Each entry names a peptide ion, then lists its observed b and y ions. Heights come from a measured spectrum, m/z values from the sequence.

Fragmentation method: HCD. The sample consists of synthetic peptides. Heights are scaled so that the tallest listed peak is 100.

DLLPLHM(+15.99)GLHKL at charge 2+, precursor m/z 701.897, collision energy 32
229.118 (87) b2; 260.197 (25) y2; 342.202 (10) b3; 397.256 (10) y3; 426.231 (15) y7 2+
439.255 (7) b4; 482.773 (4) y8 2+; 531.300 (100) y9 2+; 567.361 (7) y5; 587.842 (23) y10 2+
636.350 (9) b11 2+; 644.384 (3) y11 2+; 714.397 (15) y6; 851.456 (15) y7; 964.540 (6) y8
1006.539 (3) b9; 1061.592 (76) y9; 1174.677 (5) y10

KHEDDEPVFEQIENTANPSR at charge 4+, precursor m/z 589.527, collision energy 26
175.119 (7) y1; 180.106 (10) y3 2+; 237.127 (6) y4 2+; 262.151 (3) y2; 266.161 (3) b2
272.646 (2) y5 2+; 313.132 (2) b5 2+; 359.204 (68) y3; 377.654 (12) b6 2+; 380.191 (3) y7 2+
409.516 (2) b10 3+; 426.180 (79) b7 2+; 444.712 (3) y8 2+; 473.247 (100) y4; 475.714 (51) b8 2+
544.284 (68) y5; 549.249 (30) b9 2+; 565.283 (2) y10 2+; 604.608 (6) b15 3+; 613.770 (38) b10 2+
625.258 (9) b5; 645.331 (24) y6; 677.799 (71) b11 2+; 703.339 (3) y12 2+; 734.341 (27) b12 2+
754.300 (38) b6; 759.374 (66) y7; 798.862 (21) b13 2+; 851.353 (3) b7; 855.884 (8) b14 2+
888.417 (32) y8; 906.408 (11) b15 2+; 941.926 (5) b16 2+; 950.421 (43) b8; 1001.501 (3) y9
1097.490 (12) b9; 1354.591 (2) b11

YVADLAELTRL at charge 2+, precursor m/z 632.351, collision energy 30
263.139 (45) b2; 288.203 (4) y2; 334.176 (7) b3; 389.251 (7) y3; 449.203 (12) b4
502.335 (12) y4; 562.287 (3) b5; 631.377 (23) y5; 633.324 (2) b6; 702.414 (43) y6
815.499 (22) y7; 930.525 (26) y8; 1001.563 (100) y9; 1100.631 (5) y10

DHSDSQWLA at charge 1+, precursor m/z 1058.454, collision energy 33
253.093 (100) b2; 340.125 (32) b3; 389.218 (1) y3; 455.152 (44) b4; 542.184 (27) b5
670.243 (57) b6; 856.322 (33) b7; 943.427 (2) y8; 969.406 (14) b8

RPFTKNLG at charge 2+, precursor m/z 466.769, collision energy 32
189.123 (26) y2; 254.161 (11) b2; 303.166 (2) y3; 315.690 (6) b5 2+; 372.711 (57) b6 2+
401.230 (14) b3; 429.253 (30) b7 2+; 431.261 (3) y4; 502.277 (34) b4; 532.309 (3) y5
630.372 (100) b5; 744.415 (57) b6

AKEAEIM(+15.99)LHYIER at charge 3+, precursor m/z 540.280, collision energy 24
175.119 (5) y1; 200.139 (25) b2; 304.162 (2) y2; 329.182 (9) b3; 359.188 (3) y5 2+
395.194 (2) b7 2+; 417.246 (2) y3; 489.247 (4) y7 2+; 520.266 (2) b9 2+; 529.262 (6) b5
545.789 (8) y8 2+; 580.309 (8) y4; 610.311 (8) y9 2+; 645.829 (31) y10 2+; 710.350 (100) y11 2+
717.368 (8) y5; 722.861 (3) b12 2+; 774.398 (2) y12 2+; 830.452 (3) y6; 902.465 (1) b8
977.487 (3) y7